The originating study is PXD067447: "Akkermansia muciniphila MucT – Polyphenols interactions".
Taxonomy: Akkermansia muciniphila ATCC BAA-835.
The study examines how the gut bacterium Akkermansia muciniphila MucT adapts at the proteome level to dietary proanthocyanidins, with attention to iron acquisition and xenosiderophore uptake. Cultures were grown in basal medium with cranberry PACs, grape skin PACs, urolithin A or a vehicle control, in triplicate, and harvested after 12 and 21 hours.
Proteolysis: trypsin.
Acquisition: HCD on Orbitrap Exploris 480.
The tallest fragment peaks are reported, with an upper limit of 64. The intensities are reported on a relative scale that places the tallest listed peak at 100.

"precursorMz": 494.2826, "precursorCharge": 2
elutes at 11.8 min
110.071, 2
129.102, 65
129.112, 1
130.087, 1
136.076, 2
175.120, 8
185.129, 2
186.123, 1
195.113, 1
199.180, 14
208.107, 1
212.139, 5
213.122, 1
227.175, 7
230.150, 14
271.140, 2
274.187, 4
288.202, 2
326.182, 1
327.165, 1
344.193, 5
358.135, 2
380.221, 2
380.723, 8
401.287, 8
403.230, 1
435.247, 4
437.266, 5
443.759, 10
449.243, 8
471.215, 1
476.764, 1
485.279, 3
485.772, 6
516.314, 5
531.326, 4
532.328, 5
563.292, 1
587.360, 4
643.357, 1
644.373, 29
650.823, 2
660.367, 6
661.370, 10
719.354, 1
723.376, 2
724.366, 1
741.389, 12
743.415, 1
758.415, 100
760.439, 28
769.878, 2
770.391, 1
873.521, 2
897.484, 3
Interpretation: TKNGADIIR
Certainty: 99%
Alternative assignments: none close
PTMs: none
Formula: C41H74N14O14
Precursor mass error: -0.2 ppm
Explained intensity: 57%
Bond coverage: 7 of 8
Species: Akkermansia muciniphila
Termini: one end was not made by the enzyme
Order not fixed by the main ion series: G4-A5
Interpreted peaks:
| m/z | ion |
|---|---|
| 175.120 | y1 |
| 288.202 | y2 |
| 401.287 | y3 |
| 516.314 | y4 |
| 644.373 | y6 |
| 758.415 | y7 |
| 443.759 | y8++ |
| 230.150 | b2 |
| 344.193 | b3 |
| 741.389 | y7-NH3 |
| 435.247 | y8-NH3++ |
| 212.139 | b2-H2O |
| 213.122 | b2-NH3 |
| 326.182 | b3-H2O |
| 327.165 | b3-NH3 |
| 485.279 | precursor-H2O++ |
| 485.772 | precursor-NH3++ |
| 199.180 | internal-II-CO |
| 227.175 | internal-II |
| 358.135 | internal-NGAD |